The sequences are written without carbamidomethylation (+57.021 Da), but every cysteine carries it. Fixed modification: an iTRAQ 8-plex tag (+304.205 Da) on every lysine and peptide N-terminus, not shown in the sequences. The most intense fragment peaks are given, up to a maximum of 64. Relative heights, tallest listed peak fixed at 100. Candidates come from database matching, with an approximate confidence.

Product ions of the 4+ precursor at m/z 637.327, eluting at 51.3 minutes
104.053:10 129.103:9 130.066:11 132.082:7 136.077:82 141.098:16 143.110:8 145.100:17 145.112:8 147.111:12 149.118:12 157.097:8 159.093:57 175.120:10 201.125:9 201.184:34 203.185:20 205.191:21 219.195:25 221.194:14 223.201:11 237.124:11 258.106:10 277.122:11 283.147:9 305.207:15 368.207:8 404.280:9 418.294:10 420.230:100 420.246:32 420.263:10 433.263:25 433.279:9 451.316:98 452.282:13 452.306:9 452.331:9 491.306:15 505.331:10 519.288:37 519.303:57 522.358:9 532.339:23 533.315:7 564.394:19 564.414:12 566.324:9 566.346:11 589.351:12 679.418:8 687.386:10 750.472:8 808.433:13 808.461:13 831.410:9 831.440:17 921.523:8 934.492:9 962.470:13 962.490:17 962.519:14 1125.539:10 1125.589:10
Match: DVPASGMYFMTYEWLK
Reliability: 99%
Alternative assignments: n/a
Molecular formula: C105[13C]14H176N24[15N]2O31S2; Monoisotopic mass: 2545.2847 Da; Share of listed intensity explained: 45%; Bond coverage: 9 of 15; Protein: Solute carrier family 25 member 20 (SLC25A20, A0ABI8AT07); Protein positions: 179-194; Species: Felis catus
Assignments: 451.32 -> y1 | 564.39 -> y2 | 750.47 -> y3 | 420.23 -> b1 | 519.30 -> b2 | 687.39 -> b4 | 831.44 -> b6 | 962.49 -> b7 | 1125.54 -> b8 | 1125.59 -> y6-H2O | 491.31 -> a2 | 104.05 -> Imm-M | 136.08 -> Imm-Y | 159.09 -> Imm-W | 305.21 -> cleaved tag

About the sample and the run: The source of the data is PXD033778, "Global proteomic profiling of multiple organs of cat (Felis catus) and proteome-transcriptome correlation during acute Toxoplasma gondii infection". The sample was prepared from Felis catus. For digestion, trypsin was used. What were the spectra measured on? TripleTOF 5600.